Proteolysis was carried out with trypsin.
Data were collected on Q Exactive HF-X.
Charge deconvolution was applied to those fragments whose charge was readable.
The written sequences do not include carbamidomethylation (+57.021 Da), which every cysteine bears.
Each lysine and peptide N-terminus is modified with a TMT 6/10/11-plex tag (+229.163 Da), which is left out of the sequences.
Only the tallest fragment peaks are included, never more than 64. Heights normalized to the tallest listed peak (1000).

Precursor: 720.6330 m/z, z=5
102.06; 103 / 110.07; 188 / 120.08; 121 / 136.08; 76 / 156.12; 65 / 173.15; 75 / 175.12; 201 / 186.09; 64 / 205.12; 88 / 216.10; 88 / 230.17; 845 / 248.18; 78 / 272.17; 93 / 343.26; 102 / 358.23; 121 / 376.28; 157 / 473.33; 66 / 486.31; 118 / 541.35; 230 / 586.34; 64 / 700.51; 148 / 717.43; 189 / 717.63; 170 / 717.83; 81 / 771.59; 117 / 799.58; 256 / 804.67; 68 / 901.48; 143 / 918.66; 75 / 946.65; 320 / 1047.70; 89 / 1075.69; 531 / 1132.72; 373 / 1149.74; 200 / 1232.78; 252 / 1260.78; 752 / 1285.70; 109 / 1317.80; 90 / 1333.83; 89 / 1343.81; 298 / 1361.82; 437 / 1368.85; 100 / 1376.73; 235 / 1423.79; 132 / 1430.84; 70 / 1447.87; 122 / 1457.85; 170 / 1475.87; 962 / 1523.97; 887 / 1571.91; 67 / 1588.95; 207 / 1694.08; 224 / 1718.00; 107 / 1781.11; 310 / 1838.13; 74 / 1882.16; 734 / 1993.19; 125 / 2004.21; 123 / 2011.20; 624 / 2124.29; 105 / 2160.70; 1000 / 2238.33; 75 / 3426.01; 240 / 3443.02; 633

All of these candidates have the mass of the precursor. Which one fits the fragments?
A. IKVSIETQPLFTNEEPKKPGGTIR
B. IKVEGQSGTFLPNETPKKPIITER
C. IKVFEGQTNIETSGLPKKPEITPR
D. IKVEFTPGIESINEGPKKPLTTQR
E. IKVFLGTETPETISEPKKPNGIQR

Choice C, IKVFEGQTNIETSGLPKKPEITPR. The counts of b and y ions that match are 4 for A, 4 for B, 21 for C, 6 for D and 6 for E.

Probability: 99%
Peak assignments: 102.06 is imm. E, 120.08 is imm. F, 175.12 is y1, 186.09 is int(GQ), 216.10 is int(TN), 230.17 is tag ion, 272.17 is y2, 343.26 is b1, 486.31 is y4, 700.51 is b2, 771.59 is a3, 799.58 is b3, 918.66 is a4, 946.65 is b4, 1047.70 is a5, 1075.69 is b5, 1132.72 is b6, 1232.78 is a7, 1260.78 is b7, 1333.83 is a8, 1343.81 is b8-H2O, 1361.82 is b8, 1447.87 is a9, 1457.85 is b9-H2O, 1475.87 is b9, 1523.97 is y9, 1588.95 is b10, 1694.08 is y11, 1718.00 is b11, 1781.11 is y12, 1882.16 is y13, 1993.19 is y14-H2O, 2011.20 is y14, 2124.29 is y15, 2238.33 is y16